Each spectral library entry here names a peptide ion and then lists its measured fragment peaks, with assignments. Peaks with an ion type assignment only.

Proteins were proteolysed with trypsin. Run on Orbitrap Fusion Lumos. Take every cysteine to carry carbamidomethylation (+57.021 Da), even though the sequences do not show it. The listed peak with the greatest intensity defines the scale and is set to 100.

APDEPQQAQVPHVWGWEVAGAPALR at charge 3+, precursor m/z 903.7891
110.071	8	imm(H)
141.102	15	a2
169.097	10	b2
175.119	10	y1
207.124	14	internal PH-CO
213.087	26	internal PD
226.118	16	internal PQ
235.119	28	internal PH
284.123	26	b3
334.186	13	internal VPH
342.130	26	internal PDE
354.176	20	internal PQQ
385.171	15	a4
413.166	23	b4
425.215	12	internal PQQA
439.266	9	y4-NH3
456.291	14	y4
553.272	18	internal PQQAQ
584.352	20	y6
652.342	15	internal PQQAQV
655.390	29	y7
754.456	27	y8
766.336	7	b7
883.497	28	y9
965.438	8	b9
1069.578	18	y10
1126.597	61	y11
1298.612	17	b12
1312.675	100	y12
1411.749	27	y13
1645.856	85	y15
2055.065	12	y19-NH3
How sure: secure, 99%

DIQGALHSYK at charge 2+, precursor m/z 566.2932
101.071	14	imm(Q)
110.071	5	imm(H)
129.102	4	y1-H2O
130.086	4	y1-NH3
147.113	8	y1
201.123	100	a2
225.099	3	internal HS
229.118	15	b2
310.176	4	y2
357.176	5	b3
379.208	5	internal GALH
397.207	15	y3
443.232	19	y8-H2O++
516.256	4	y4-H2O
534.266	18	y4
647.351	10	y5
718.384	20	y6
775.408	63	y7
885.456	7	y8-H2O
886.442	97	y8-NH3
903.467	34	y8
1016.551	3	y9
1131.577	24	prec
How sure: secure, 99%

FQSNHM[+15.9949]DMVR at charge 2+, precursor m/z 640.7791
110.071	22	imm(H)
120.081	100	imm(F)
158.092	21	y1-NH3
175.118	95	y1
276.134	61	b2
402.680	27	y6++
405.229	31	y3
503.219	25	y8++
520.251	27	y4
603.293	53	y5-CH4SO
740.354	42	y6-CH4SO
804.349	22	y6
1005.435	51	y8
How sure: secure, 99%

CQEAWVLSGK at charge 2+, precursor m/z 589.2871
129.102	20	y1-H2O
133.043	53	a1
147.113	18	y1
159.091	17	imm(W)
204.134	37	y2
271.085	9	b2-H2O
272.069	31	b2-NH3
289.096	63	b2
291.166	100	y3
357.190	12	internal AWV
387.166	20	internal EAW
401.112	17	b3-NH3
404.250	87	y4
418.138	38	b3
472.150	15	b4-NH3
486.233	17	internal EAWV
489.175	20	b4
503.319	53	y5
675.254	10	b5
689.398	59	y6
756.311	9	b6-H2O
760.434	66	y7
774.319	8	b6
871.465	14	y8-H2O
889.476	100	y8
999.524	14	y9-H2O
1000.508	30	y9-NH3
1017.531	9	y9
How sure: secure, 99%

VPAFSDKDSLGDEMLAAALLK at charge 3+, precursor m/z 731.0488
120.081	50	imm(F)
129.102	31	y1-H2O
147.113	39	y1
169.133	38	a2
197.128	37	b2
260.195	46	y2
316.165	46	internal PAF
444.319	30	y4
515.350	49	y5
586.390	94	y6
699.477	100	y7
830.519	52	y8
1131.609	64	y11
1923.967	84	y18
How sure: secure, 99%